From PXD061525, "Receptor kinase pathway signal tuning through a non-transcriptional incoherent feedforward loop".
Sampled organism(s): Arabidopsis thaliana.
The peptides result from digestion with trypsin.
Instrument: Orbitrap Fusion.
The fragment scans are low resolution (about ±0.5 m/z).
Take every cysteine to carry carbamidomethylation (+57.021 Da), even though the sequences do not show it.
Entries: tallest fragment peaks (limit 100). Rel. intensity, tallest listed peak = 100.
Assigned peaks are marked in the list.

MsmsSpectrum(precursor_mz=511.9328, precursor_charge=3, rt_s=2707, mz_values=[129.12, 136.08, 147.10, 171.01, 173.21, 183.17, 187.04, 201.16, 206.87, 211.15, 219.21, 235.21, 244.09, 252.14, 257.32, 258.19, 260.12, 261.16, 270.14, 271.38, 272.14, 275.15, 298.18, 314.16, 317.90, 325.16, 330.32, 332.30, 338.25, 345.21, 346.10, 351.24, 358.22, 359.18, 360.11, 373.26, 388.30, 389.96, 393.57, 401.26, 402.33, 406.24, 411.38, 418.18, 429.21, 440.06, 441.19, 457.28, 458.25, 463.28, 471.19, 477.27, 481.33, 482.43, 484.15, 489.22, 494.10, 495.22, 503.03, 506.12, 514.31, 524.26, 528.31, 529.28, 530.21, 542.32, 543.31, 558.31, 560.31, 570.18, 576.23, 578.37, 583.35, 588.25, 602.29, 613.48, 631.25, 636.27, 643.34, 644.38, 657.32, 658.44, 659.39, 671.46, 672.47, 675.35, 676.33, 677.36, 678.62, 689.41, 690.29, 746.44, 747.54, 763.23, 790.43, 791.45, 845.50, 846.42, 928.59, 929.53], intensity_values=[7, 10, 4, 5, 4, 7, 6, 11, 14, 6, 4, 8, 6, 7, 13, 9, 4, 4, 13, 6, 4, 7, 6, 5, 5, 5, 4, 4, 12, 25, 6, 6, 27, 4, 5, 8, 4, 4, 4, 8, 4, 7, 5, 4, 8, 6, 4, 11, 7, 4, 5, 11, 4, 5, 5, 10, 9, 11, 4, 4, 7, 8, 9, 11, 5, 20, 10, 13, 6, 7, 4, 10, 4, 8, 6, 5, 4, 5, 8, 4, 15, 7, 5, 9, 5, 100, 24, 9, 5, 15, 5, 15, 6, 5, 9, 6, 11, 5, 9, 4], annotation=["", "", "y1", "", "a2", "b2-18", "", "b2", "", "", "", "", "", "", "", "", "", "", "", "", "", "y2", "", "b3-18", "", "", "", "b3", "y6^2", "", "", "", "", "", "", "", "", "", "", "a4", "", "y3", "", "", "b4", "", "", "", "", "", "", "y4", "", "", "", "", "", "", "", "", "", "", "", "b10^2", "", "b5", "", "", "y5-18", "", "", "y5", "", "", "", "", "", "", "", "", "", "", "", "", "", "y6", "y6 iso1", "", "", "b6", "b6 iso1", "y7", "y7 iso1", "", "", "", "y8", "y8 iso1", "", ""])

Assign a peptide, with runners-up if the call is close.
ISMPIM[Oxidation]VAPTAMQK
Match probability: 0.98

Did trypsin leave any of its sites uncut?
Zero missed sites.

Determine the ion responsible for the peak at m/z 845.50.
m/z 845.50 corresponds to y8, i.e. the last 8 residues (VAPTAMQK), charge 1+.

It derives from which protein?
Glycolate oxidase 1 (GLO1, Q9LRR9), residues 69 to 82; number of other genes with the same peptide: 4.

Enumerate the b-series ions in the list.
b2, b3, b4, b5, b6 and b10.